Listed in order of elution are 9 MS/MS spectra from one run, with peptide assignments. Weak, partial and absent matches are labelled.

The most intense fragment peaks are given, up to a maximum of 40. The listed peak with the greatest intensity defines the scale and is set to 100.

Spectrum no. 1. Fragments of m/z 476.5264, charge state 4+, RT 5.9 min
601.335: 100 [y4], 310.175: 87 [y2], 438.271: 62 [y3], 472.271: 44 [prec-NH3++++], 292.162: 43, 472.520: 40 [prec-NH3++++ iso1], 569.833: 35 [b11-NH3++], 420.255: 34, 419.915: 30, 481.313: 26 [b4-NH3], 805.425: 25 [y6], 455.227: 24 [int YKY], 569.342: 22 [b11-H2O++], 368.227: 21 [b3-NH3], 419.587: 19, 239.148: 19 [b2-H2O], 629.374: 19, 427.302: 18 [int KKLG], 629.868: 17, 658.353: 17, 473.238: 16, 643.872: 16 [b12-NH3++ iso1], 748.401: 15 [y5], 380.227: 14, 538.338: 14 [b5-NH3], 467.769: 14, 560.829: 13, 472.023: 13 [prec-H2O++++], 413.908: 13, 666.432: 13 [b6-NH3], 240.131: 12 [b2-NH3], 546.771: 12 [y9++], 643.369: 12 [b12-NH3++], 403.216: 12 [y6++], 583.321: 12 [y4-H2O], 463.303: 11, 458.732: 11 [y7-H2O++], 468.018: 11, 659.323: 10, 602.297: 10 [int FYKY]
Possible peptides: {"QKKLGKKTGEGFYKYK": 0.90}
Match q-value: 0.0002 | Precursor neutral mass: 1902.076 Da

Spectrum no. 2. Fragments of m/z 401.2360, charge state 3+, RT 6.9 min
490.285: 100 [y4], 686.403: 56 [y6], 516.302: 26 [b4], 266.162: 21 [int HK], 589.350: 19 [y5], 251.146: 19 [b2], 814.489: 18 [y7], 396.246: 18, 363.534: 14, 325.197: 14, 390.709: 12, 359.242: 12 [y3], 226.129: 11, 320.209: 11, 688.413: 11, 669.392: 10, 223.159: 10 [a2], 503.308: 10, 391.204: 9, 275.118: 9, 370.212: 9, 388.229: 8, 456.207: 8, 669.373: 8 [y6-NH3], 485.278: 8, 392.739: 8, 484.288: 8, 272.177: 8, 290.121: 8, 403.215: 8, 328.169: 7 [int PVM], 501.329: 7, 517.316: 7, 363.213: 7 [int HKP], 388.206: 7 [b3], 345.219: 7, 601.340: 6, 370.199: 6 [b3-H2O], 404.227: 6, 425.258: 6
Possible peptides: {"LHHKPVMALR": 0.99}
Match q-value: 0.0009 | Precursor neutral mass: 1200.686 Da

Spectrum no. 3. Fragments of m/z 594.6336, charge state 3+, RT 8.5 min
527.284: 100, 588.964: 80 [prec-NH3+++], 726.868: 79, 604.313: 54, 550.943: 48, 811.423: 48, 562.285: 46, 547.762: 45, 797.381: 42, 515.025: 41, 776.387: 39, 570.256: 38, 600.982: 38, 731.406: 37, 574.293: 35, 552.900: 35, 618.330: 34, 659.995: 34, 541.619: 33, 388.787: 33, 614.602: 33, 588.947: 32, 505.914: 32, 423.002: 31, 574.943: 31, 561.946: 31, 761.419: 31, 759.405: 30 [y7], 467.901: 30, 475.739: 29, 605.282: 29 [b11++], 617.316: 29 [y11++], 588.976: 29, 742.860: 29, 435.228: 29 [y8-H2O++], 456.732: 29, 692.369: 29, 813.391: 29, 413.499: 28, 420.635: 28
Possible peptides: {"SDKAFMSKQEGNKVVN": 0.60, "another sequence or form": 0.40}
Precursor neutral mass: 1780.879 Da

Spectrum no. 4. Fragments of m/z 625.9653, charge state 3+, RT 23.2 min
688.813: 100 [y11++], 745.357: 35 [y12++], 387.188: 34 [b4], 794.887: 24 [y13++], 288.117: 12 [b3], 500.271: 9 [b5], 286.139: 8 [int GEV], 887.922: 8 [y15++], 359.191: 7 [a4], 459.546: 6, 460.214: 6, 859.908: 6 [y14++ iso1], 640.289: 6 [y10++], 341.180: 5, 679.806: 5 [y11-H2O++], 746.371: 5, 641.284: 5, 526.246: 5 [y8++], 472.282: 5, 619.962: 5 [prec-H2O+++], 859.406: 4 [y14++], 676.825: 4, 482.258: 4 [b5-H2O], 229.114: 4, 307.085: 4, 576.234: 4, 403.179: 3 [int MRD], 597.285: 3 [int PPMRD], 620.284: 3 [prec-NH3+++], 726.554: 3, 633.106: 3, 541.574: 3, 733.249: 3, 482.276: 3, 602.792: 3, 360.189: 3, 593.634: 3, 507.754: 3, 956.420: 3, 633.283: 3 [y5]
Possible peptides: {"TGEVIPPMRDFPDQHH": 0.99}
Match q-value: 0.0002 | Precursor neutral mass: 1874.874 Da

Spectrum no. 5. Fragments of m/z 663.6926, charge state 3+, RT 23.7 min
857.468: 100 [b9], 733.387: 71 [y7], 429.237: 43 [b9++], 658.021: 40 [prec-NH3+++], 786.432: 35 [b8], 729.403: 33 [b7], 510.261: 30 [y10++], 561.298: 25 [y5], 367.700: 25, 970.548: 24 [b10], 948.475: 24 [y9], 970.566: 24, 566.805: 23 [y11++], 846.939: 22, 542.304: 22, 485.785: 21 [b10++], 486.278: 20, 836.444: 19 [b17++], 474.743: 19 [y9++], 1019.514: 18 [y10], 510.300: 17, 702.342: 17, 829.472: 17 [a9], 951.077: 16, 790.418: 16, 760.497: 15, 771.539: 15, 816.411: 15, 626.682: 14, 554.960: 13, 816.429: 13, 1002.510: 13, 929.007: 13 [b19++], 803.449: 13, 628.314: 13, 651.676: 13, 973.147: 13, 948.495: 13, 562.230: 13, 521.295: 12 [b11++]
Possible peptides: {"AAIRSVMGALASQATKDGKN": 0.90}
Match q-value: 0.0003 | Precursor neutral mass: 1988.056 Da

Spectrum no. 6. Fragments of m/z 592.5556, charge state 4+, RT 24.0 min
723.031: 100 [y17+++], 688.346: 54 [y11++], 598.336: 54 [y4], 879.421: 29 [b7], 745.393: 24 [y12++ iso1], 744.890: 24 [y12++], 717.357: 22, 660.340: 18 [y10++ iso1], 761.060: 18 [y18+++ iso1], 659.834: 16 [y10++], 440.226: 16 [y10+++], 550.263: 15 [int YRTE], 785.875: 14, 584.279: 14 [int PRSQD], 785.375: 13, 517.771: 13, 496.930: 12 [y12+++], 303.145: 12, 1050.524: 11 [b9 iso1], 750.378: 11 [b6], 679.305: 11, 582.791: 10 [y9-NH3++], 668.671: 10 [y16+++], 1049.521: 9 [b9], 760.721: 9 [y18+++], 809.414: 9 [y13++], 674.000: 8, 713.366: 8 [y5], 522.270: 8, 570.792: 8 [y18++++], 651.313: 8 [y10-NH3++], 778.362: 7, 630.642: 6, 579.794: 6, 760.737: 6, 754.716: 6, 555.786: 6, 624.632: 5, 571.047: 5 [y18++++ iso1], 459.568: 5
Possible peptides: {"SLYRTEELGHPRSQDYRLF": 0.99}
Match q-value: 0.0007 | Precursor neutral mass: 2366.193 Da

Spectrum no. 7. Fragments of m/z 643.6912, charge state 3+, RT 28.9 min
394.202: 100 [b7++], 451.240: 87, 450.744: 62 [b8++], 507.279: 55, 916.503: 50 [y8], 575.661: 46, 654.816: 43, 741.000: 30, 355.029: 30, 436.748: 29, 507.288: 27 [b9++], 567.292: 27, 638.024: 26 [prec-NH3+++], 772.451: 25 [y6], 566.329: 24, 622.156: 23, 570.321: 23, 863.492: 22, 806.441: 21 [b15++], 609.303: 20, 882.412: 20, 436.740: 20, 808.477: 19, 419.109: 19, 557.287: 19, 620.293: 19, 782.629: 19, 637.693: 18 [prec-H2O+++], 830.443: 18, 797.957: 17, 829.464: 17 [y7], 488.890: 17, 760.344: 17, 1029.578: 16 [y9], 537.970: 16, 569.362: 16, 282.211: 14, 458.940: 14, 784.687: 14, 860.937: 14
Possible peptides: {"RHLADHGLLSGVQRAIW": 0.90}
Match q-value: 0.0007 | Precursor neutral mass: 1928.052 Da

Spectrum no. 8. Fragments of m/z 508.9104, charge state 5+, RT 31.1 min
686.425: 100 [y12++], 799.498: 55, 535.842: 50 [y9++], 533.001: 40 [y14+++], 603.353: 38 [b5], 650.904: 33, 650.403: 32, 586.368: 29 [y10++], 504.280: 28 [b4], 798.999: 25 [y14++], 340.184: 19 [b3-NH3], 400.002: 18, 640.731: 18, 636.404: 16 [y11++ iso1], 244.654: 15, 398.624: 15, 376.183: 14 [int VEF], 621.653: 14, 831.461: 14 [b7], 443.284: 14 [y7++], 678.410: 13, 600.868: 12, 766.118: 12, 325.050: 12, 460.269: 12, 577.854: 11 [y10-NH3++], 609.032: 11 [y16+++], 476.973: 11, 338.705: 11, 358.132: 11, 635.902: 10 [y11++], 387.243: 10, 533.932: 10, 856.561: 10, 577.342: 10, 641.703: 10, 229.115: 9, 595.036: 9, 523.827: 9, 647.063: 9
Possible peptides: {"KVEFVLDLPKTVTGKIERAKLR": 0.90}
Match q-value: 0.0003 | Precursor neutral mass: 2539.516 Da

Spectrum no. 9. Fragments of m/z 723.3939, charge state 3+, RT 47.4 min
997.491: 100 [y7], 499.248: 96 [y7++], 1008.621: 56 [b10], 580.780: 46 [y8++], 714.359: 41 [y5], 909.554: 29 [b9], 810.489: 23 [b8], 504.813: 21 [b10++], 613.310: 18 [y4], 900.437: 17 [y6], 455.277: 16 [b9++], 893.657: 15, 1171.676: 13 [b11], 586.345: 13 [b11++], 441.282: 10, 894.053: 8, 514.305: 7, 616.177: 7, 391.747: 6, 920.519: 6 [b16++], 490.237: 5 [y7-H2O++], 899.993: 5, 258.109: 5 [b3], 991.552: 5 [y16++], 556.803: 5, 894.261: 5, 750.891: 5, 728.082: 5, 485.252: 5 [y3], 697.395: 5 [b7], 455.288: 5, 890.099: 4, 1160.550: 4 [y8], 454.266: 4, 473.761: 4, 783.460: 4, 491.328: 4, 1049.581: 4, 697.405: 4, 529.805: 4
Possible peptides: {"GEALGRLLVVYPWTQRYF": 0.99}
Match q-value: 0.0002 | Precursor neutral mass: 2167.160 Da

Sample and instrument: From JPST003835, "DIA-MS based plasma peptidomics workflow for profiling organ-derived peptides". This sample is of Mus musculus origin. Conditions of this sample: material: kidney; extract: endogenous peptide extract. Measurement was carried out with no protease digestion. The spectra were recorded on timsTOF HT.